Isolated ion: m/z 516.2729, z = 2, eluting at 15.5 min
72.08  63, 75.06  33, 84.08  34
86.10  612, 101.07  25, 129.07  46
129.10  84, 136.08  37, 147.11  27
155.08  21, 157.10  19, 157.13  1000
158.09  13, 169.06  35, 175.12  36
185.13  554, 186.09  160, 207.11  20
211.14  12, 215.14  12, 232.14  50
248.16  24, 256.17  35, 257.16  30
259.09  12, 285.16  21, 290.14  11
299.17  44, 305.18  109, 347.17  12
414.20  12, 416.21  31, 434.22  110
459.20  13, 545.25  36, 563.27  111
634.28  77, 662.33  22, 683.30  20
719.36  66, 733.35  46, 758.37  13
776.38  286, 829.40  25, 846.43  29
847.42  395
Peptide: ALAGGVEEGTK
Probability: 0.99
Molecular formula: C43H74N12O17
Theoretical neutral mass: 1030.5295 Da
Mass error: +1.7 ppm
Explained intensity: 88%
Cleavages seen: 9 of 10
Protein's organism: Myxococcus xanthus
Annotated peaks:
a2	157.13
L/I immonium	86.10
b2	185.13
y9	847.42
y8	776.38
internal AGG	186.09
y5	563.27
y4	434.22
y3	305.18
y1-H2O	129.10
y7	719.36
V immonium	72.08
internal AG	129.07
internal LAGG	299.17
y5-H2O	545.25
b3	256.17
K-NH3 immonium	84.08
y4-H2O	416.21
y1	147.11
internal AG-CO	101.07
y9-H2O	829.40
y2	248.16
y6	662.33
internal AGGV	285.16
internal GV	157.10
y8-H2O	758.37
internal EE	259.09

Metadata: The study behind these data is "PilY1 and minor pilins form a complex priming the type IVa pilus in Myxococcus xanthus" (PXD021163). The sample was obtained from Myxococcus xanthus DK 1622. Experimental condition: strain: DK1622 derivative. Proteins were proteolysed with trypsin. Acquisition was done on Q Exactive.